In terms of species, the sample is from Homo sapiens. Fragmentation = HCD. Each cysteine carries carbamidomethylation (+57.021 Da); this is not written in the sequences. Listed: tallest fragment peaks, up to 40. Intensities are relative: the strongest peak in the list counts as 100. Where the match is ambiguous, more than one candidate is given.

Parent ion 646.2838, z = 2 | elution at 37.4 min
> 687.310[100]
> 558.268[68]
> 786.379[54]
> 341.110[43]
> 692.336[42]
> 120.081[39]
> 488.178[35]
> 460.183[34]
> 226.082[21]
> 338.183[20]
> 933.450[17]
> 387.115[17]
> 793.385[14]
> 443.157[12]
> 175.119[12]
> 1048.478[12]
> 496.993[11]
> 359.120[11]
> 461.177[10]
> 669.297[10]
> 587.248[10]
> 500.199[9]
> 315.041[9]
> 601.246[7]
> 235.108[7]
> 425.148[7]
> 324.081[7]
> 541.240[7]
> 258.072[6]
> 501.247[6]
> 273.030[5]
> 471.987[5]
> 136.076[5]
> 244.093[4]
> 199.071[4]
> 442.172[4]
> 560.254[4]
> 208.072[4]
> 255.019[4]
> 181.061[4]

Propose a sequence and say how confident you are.
ENDFVEGYYR
Posterior probability: 0.99

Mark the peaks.
175.12 -> y1; 338.18 -> y2; 501.25 -> y3; 558.27 -> y4; 687.31 -> y5; 786.38 -> y6; 933.45 -> y7; 1048.48 -> y8; 244.09 -> b2; 359.12 -> b3; 541.24 -> y4-NH3; 669.30 -> y5-H2O; 226.08 -> b2-H2O; 341.11 -> b3-H2O; 488.18 -> b4-H2O; 587.25 -> b5-H2O; 120.08 -> Imm-F; 136.08 -> Imm-Y

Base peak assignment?
The peak at m/z 687.310 is y5: the last 5 residues (EGYYR), charge 1+.